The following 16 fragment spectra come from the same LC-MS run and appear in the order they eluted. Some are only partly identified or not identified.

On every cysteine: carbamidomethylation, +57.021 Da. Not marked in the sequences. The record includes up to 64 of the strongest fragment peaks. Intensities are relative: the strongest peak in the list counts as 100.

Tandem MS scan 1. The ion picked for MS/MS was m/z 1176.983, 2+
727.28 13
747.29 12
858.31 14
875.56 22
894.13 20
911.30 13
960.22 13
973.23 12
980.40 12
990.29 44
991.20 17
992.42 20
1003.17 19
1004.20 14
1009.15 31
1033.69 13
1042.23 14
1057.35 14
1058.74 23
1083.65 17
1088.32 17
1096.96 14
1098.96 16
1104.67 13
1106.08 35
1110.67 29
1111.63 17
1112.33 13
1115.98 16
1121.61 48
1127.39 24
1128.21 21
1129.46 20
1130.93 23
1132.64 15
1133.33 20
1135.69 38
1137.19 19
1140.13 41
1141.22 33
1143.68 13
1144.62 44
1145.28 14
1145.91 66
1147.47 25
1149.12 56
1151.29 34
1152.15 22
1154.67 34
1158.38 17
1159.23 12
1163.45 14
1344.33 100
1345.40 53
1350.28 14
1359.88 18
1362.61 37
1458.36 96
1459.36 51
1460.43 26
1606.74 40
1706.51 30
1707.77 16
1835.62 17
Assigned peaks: [(747.29, "b7+"), (858.31, "y7-NH3+"), (894.13, "b8+"), (980.40, "a9+"), (990.29, "b9-H2O+"), (1088.32, "b10-NH3+"), (1127.39, "y19++"), (1133.33, "y9+"), (1345.40, "y11+"), (1606.74, "y13+"), (1707.77, "y14+")]
Putative peptide: VSVCAETFNPDEEEEDN[Deamidated]DPR (very low, 30%) or VSVCAETFNPDEEEEDNDPR as its M+1 isotope (very low, 25%) or VSVCAETFN[Deamidated]PDEEEEDNDPR (very low, 10%)

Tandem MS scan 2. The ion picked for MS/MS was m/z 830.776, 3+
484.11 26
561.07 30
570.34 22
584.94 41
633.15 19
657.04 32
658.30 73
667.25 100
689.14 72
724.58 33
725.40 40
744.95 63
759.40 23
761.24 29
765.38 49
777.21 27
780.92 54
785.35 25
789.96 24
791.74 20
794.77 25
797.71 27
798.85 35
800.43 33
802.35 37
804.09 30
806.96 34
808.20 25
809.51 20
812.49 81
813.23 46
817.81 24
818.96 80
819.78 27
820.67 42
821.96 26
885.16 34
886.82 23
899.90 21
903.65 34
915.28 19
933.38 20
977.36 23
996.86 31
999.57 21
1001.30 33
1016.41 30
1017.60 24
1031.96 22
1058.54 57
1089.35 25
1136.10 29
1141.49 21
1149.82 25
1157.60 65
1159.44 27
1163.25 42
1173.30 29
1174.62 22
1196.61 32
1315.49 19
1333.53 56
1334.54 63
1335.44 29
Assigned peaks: none made
Putative peptide: no confident match

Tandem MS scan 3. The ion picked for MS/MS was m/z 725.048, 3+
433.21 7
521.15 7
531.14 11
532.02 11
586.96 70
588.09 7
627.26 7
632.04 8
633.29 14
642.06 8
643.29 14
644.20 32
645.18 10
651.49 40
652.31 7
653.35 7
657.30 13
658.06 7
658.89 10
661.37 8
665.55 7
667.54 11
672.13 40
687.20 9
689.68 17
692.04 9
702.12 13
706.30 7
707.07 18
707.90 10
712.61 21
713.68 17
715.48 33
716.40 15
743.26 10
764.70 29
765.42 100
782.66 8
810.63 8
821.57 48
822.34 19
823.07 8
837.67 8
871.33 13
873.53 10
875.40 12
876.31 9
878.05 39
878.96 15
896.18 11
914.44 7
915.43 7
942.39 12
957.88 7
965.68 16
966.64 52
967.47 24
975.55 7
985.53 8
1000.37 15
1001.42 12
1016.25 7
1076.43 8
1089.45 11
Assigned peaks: [(531.14, "b6+"), (586.96, "y11++"), (644.20, "b7+"), (651.49, "y12++"), (715.48, "y13++"), (743.26, "b8+"), (764.70, "y14++ or b15++"), (821.57, "y15++"), (871.33, "b9+"), (878.05, "y16++"), (942.39, "y18++"), (985.53, "y19++"), (1000.37, "b10+")]
Putative peptide: DSSGALIVQEPPSFVTKPGSR as its M+1 isotope (high, 90%)
Formula: C95H154N26O32; Order not shown by the fragments: D1-S2, G4-A5, P11-R21

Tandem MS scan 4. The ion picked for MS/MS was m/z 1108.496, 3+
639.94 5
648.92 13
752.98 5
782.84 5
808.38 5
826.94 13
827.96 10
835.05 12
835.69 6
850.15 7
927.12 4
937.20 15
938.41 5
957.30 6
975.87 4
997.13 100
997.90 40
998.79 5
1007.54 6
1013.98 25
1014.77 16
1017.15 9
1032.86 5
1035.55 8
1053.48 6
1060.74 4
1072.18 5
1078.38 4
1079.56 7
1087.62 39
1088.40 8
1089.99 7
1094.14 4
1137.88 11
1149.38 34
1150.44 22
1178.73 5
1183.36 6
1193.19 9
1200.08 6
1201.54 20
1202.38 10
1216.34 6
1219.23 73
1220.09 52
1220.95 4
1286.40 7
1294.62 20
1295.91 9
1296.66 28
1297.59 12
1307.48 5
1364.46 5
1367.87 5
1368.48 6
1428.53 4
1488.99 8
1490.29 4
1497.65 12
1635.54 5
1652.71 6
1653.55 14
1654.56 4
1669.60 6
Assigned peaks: [(648.92, "y12++"), (835.05, "y15++"), (850.15, "y8+"), (937.20, "y9+"), (957.30, "b15++"), (1013.98, "b16++"), (1087.62, "b17++"), (1137.88, "y20++"), (1149.38, "y11+"), (1150.44, "y11+ isotope"), (1201.54, "y21++"), (1294.62, "y22++"), (1296.66, "y12+"), (1297.59, "y12+ isotope"), (1428.53, "b11+"), (1497.65, "y25++ or a12+"), (1635.54, "b13-H2O+"), (1653.55, "b13+"), (1654.56, "b13+ isotope"), (1669.60, "y15+")]
Putative peptide: EAEEEFWQNQHPQPYIFPDSPGGTSFER as its M+1 isotope (high, 85%)
Formula: C150H204N38O49; Order not shown by the fragments: E1-F6, N9-H11, P12-Q13, P14-Y15, P18-D19, P21-R28

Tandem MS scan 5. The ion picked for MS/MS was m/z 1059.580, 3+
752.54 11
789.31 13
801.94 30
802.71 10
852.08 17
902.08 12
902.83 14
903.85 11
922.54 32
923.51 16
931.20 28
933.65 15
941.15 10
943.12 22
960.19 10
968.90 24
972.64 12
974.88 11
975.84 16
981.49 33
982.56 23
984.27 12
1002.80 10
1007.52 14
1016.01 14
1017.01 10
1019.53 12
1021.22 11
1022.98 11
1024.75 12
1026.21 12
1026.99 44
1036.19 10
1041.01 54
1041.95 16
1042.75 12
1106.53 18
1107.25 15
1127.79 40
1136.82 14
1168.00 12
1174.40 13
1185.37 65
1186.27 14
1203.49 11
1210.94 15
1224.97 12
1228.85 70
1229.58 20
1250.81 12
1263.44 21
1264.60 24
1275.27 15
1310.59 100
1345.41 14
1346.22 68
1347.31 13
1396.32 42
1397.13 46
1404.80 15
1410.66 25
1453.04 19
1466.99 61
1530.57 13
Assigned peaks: [(902.08, "y16++"), (922.54, "y8+"), (923.51, "y8+ isotope"), (1127.79, "b22++"), (1136.82, "y21++"), (1185.37, "y22++"), (1228.85, "y23++"), (1310.59, "y24++"), (1346.22, "y25++ or b26++"), (1396.32, "y26++"), (1453.04, "y27++"), (1466.99, "b28++")]
Putative peptide: GITITAYSPLGSPDRPSAKPEDPLLLEIPK as its M+1 isotope (low, 40%)

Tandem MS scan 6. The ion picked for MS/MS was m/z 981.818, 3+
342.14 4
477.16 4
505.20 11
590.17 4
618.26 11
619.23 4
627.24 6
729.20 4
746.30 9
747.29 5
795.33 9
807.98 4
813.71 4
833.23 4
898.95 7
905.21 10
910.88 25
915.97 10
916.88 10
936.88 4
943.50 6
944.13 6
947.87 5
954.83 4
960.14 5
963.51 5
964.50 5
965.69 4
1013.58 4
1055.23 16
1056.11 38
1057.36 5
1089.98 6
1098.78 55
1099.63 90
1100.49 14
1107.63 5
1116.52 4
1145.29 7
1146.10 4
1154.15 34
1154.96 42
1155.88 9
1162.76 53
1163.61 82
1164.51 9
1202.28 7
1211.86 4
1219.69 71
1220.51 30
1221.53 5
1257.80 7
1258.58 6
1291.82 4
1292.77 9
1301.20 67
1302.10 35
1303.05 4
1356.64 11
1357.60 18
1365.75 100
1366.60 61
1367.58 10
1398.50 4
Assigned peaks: [(342.14, "b3+"), (505.20, "b4+"), (618.26, "b5+"), (619.23, "b5+ isotope"), (627.24, "y6+"), (746.30, "b6+"), (747.29, "b6+ isotope"), (795.33, "y16++"), (898.95, "b16-H2O++"), (910.88, "y25+++"), (916.88, "y18++"), (1013.58, "y10+"), (1055.23, "y20++"), (1098.78, "y21++"), (1154.15, "y22-H2O++"), (1162.76, "y22++"), (1219.69, "y23++"), (1301.20, "y24++"), (1356.64, "y25-H2O++"), (1365.75, "y25++")]
Putative peptide: IVEYLQSYDEITAMTGDGVN[Deamidated]DAPALKK as its M+1 isotope (high, 85%)
Formula: C129H204N30O46S; Order not shown by the fragments: I1-V2, Y8-D9, E10-I11, T12-D17, G18-D21, A22-K27

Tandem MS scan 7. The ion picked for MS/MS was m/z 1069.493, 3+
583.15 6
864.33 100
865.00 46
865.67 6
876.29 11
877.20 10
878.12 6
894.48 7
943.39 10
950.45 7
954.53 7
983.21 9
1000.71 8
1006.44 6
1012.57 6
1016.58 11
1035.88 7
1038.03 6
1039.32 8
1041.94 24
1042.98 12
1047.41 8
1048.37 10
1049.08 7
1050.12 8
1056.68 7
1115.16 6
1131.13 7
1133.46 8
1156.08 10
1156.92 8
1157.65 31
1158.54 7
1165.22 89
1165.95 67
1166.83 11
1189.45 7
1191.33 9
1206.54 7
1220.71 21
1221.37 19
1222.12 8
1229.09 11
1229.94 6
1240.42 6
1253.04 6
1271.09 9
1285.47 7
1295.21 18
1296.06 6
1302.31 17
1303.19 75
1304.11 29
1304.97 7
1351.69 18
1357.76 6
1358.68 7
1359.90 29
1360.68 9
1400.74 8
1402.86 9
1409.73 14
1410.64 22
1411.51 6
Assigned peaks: [(876.29, "b7+"), (943.39, "y17++"), (1165.22, "y21++"), (1189.45, "b10-H2O+"), (1220.71, "y22-H2O++"), (1240.42, "y10+"), (1303.19, "y23++"), (1359.90, "y24++"), (1410.64, "y12+"), (1411.51, "y12+ isotope")]
Putative peptide: CPETLFQPSFIGMESAGIHETTYN[Deamidated]SIM[Oxidation]K as its M+1 isotope (low, 55%)

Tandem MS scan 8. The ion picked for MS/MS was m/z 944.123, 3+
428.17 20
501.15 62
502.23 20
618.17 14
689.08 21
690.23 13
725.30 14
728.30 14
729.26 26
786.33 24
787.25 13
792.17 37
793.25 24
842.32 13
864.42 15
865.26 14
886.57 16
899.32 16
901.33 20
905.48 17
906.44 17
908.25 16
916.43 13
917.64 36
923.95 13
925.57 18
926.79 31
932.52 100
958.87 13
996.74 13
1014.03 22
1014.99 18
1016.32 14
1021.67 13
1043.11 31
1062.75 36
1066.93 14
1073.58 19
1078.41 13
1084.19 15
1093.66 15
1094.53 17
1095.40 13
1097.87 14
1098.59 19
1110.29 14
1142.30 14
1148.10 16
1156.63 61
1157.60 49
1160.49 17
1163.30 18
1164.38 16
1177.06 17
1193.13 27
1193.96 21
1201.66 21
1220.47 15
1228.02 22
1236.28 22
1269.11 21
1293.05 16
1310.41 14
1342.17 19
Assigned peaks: none made
Putative peptide: unknown

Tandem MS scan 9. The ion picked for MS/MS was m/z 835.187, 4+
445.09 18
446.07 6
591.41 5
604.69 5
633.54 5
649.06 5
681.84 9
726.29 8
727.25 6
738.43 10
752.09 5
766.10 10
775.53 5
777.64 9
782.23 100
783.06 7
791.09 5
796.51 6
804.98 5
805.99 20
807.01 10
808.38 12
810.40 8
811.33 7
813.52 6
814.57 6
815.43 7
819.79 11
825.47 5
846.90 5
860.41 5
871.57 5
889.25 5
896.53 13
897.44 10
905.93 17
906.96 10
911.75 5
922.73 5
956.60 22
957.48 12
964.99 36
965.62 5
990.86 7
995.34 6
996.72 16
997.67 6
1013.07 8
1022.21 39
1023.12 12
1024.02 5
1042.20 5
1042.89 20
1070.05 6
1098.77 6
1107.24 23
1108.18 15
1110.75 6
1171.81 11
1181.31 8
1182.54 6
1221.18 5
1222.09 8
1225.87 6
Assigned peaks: [(445.09, "y5+"), (446.07, "y5+ isotope"), (681.84, "y20+++"), (726.29, "b6+"), (738.43, "y22+++"), (805.99, "y16++"), (896.53, "b8+"), (905.93, "y18++"), (956.60, "y19++"), (964.99, "b27+++"), (995.34, "b9+"), (996.72, "y29+++"), (1022.21, "y20++"), (1107.24, "y22++"), (1110.75, "b21++"), (1171.81, "y23++"), (1221.18, "y24++")]
Putative peptide: VIHDNFGIVEGLMTTVHAITATQKTVDGPSGK as its M+1 isotope (high, 90%)
Formula: C146H238N40O47S; Order not shown by the fragments: V1-H3, D4-F6, G7-I8, G11-L12, T15-V16, H17-A21, T22-D27, G28-K32

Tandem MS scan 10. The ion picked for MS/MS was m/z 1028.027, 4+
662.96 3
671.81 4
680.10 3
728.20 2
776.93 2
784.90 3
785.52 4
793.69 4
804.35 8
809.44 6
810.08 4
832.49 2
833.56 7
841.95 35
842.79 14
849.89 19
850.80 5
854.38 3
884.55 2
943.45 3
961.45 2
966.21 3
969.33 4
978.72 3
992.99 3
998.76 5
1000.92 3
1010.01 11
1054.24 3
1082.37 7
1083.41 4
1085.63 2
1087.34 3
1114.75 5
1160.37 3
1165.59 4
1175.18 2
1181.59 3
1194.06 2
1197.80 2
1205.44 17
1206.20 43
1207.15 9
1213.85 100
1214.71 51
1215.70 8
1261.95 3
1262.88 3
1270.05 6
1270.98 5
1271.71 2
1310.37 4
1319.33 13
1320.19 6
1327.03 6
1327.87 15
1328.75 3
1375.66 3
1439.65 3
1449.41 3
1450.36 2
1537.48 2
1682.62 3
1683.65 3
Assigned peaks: [(841.95, "b15++"), (1010.01, "y26+++"), (1082.37, "b10+"), (1083.41, "b10+ isotope"), (1114.75, "y19++"), (1205.44, "y21-NH3++"), (1213.85, "y21++")]
Putative peptide: HLEGMSDQAIMELNLPTGIPIVYELDQNLKPTKPM[Oxidation]R as its M+1 isotope (low, 50%) or HLEGMSDQAIMELN[Deamidated]LPTGIPIVYELDQNLKPTKPM[Oxidation]R (very low, 10%) or HLEGMSDQAIMELNLPTGIPIVYELDQN[Deamidated]LKPTKPM[Oxidation]R (very low, 5%)

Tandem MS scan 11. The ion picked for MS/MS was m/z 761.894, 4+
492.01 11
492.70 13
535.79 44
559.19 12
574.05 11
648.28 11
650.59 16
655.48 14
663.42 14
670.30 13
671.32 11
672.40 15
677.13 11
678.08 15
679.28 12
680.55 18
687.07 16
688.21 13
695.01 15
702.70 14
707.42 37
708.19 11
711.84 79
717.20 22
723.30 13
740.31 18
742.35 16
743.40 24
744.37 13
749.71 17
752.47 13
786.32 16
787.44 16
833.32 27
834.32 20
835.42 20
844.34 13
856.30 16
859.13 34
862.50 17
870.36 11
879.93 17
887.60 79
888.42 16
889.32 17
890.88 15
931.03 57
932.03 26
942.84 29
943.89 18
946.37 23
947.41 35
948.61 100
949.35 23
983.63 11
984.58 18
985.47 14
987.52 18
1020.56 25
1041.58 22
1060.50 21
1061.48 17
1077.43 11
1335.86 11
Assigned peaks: [(535.79, "b11++"), (559.19, "y5+"), (648.28, "b7-H2O+"), (672.40, "y6+"), (786.32, "y7+"), (859.13, "y16++"), (887.60, "y17++"), (931.03, "y18++"), (987.52, "y19++"), (1335.86, "b27++")]
Putative peptide: TVPPAVTGVTFLSGGQSEEEASINLNAINK as its M+1 isotope (moderate, 80%)

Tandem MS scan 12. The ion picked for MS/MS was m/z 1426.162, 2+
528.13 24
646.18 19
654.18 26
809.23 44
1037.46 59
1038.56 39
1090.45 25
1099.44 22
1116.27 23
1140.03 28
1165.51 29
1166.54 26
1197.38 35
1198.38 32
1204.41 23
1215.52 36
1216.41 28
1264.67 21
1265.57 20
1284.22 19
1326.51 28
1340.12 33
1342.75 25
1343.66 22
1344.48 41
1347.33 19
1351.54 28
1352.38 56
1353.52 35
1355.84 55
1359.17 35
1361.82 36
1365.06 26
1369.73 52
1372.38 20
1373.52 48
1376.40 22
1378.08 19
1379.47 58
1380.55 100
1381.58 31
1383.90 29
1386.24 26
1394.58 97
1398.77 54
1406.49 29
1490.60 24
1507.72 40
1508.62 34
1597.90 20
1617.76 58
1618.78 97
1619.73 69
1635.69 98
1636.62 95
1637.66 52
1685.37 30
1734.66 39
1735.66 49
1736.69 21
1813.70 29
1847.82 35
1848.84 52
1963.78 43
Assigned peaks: [(646.18, "y6+"), (654.18, "b6-H2O+"), (809.23, "y7+"), (1037.46, "y9+"), (1038.56, "y9+ isotope"), (1090.45, "y19++"), (1099.44, "b10-NH3+"), (1116.27, "b10+"), (1140.03, "y20++"), (1165.51, "y10+"), (1166.54, "y10+ isotope"), (1197.38, "b11-H2O+"), (1198.38, "b11-H2O+ isotope"), (1215.52, "b11+"), (1216.41, "b11+ isotope"), (1264.67, "y11+"), (1265.57, "y11+ isotope"), (1326.51, "b12-NH3+"), (1379.47, "y12+"), (1490.60, "y13-NH3+"), (1507.72, "y13+"), (1508.62, "y13+ isotope"), (1635.69, "y14+"), (1636.62, "y14+ isotope"), (1734.66, "y15+"), (1735.66, "y15+ isotope"), (1813.70, "b16+"), (1847.82, "y16+")]
Putative peptide: ENDDVVSEDLVQQDVQDLYEAGELK as its M+1 isotope (high, 90%)
Formula: C120H188N30O50; Order not shown by the fragments: E1-V5, S7-D9, D17-L18, E20-K25

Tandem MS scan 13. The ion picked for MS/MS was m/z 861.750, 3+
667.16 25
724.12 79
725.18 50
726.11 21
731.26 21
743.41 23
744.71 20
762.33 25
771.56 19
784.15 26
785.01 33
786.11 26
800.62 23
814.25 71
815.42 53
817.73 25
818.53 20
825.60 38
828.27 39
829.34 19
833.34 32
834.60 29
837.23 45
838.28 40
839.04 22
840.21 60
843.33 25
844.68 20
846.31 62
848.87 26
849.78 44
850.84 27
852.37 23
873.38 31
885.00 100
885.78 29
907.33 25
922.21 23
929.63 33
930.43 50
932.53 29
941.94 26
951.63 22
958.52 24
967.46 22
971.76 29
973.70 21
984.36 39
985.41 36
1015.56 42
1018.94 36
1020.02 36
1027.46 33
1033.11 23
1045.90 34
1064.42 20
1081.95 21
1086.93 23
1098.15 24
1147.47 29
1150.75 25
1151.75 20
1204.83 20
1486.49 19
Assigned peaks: [(667.16, "y5+ or b6+"), (724.12, "y6+"), (743.41, "b13++"), (814.25, "b7+"), (837.23, "y7+"), (873.38, "b15++"), (885.00, "y15++"), (930.43, "b16++"), (958.52, "y16++ or b17++"), (984.36, "y8+"), (1015.56, "y18++"), (1147.47, "b20++"), (1204.83, "b21++")]
Putative peptide: LFEYGGFPPEANYLFLGDYVDR as its M+1 isotope (low, 40%)

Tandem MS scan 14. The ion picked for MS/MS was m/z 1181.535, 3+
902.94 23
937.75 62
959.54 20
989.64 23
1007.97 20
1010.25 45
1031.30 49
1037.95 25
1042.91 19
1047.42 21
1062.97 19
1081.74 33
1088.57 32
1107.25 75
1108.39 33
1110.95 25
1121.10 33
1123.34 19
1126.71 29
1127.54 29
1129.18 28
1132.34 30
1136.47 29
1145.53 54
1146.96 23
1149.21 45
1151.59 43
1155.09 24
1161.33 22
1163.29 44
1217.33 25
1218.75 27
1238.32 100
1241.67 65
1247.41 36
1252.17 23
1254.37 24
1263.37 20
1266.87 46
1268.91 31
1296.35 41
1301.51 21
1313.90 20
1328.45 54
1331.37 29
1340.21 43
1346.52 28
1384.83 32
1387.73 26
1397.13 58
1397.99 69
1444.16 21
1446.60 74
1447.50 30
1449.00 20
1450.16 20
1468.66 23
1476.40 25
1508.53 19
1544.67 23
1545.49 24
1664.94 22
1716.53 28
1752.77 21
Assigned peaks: [(1123.34, "b29+++"), (1217.33, "b21++"), (1266.87, "b22++"), (1397.99, "y23++"), (1449.00, "y24++")]
Putative peptide: VSVCAETFNPDEEEEDNDPRVVHPKTDEQR as its M+1 isotope (low, 40%) or CLPFFNDRPWRRATAESASECLPCDCNGR (very low, 10%)

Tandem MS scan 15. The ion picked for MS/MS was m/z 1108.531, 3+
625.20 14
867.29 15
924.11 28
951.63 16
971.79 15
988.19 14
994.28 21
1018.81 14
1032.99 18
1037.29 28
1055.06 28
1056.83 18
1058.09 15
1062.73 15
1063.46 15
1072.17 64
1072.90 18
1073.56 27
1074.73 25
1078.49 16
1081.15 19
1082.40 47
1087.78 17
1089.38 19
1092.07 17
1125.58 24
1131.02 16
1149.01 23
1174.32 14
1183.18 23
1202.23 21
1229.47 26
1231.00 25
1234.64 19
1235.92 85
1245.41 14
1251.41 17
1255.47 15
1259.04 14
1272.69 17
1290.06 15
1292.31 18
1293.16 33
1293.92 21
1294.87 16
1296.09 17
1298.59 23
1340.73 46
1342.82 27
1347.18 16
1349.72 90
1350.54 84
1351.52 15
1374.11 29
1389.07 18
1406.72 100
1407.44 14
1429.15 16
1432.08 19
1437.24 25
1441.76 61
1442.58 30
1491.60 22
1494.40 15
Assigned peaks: [(625.20, "b6+"), (951.63, "b9+"), (1056.83, "y17++"), (1082.40, "y9+"), (1235.92, "y20++"), (1259.04, "b21++"), (1293.16, "y21++"), (1340.73, "b22++"), (1406.72, "y23++"), (1441.76, "b24++"), (1491.60, "y25++")]
Putative peptide: VEIVAINDPFIDLN[Deamidated]YMVYMFQYDSTHGK (very low, 35%) or VEIVAINDPFIDLNYMVYMFQYDSTHGK as its M+1 isotope (very low, 30%)

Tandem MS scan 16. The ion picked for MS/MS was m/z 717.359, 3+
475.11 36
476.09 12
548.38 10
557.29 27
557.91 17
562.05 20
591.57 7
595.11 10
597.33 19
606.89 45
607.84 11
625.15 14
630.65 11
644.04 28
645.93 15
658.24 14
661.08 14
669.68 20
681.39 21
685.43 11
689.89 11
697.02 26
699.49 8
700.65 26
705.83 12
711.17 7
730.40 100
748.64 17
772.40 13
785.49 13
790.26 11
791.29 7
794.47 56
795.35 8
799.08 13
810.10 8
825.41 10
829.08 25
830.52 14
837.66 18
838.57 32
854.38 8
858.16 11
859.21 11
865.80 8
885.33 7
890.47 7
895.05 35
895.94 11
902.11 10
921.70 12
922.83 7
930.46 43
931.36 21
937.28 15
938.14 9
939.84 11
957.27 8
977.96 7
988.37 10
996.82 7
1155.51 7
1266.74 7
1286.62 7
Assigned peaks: [(475.11, "y4+"), (476.09, "y4+ isotope"), (548.38, "b13-H2O++"), (557.29, "b13++"), (562.05, "y5+"), (606.89, "b14++"), (625.15, "b7-H2O+"), (658.24, "y6-NH3+"), (711.17, "p-H2O+++"), (785.49, "b17-H2O++"), (790.26, "y7+"), (791.29, "y7+ isotope"), (794.47, "b17++"), (895.05, "b19++"), (930.46, "b20++"), (937.28, "y8+"), (938.14, "y8+ isotope"), (996.82, "y21++")]
Putative peptide: RGTGGVDTAAVGAVFDISNADR as its M+1 isotope (very low, 30%)

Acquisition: The digesting enzyme was trypsin. How were the ions fragmented? By CID. The fragment scans are low resolution (about ±0.5 m/z).